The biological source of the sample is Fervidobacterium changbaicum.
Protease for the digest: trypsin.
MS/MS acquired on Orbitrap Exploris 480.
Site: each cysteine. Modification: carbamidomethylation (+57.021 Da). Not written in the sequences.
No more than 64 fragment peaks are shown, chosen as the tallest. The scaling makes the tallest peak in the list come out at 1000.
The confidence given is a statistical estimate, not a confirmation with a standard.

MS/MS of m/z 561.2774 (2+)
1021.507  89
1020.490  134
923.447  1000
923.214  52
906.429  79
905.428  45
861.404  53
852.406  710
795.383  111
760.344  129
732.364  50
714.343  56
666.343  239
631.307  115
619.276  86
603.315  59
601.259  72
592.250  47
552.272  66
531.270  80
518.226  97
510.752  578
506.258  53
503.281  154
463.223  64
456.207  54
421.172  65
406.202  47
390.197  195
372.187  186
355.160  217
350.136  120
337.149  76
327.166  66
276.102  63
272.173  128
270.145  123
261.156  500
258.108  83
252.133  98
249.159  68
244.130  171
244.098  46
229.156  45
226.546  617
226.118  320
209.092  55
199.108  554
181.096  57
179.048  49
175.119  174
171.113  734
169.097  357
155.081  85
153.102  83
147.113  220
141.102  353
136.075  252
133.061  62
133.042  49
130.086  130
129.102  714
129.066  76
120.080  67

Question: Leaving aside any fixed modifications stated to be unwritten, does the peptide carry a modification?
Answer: No, none.

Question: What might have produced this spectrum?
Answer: TPAGEYLENK
Certainty: very high, 99%

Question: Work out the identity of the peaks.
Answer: y1 (147.113), y2 (261.156), y3 (390.197), y4 (503.281), y5 (666.343), y6 (795.383), y7 (852.406), y8 (923.447), y9 (1020.490), y9++ (510.752), b2 (199.108), b3 (270.145), b4 (327.166), b5 (456.207), b6 (619.276), b7 (732.364), b8 (861.404), y1-H2O (129.102), y1-NH3 (130.086), y2-NH3 (244.130), y3-H2O (372.187), y8-H2O (905.428), y8-NH3 (906.429), b2-H2O (181.096), b3-H2O (252.133), b6-H2O (601.259), b7-H2O (714.343), a2 (171.113), prec-H2O++ (552.272), int(AG) (129.066), int(PA-CO) (141.102), int(PA) (169.097), int(PAG) (226.118), int(AGE) (258.108), int(GEY) (350.136), int(PAGE) (355.160), int(AGEY) (421.172), int(PAGEY) (518.226), int(PAGEYL) (631.307), imm Y (136.075)

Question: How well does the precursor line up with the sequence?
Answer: Computed m/z 561.2773, giving +0.2 ppm error.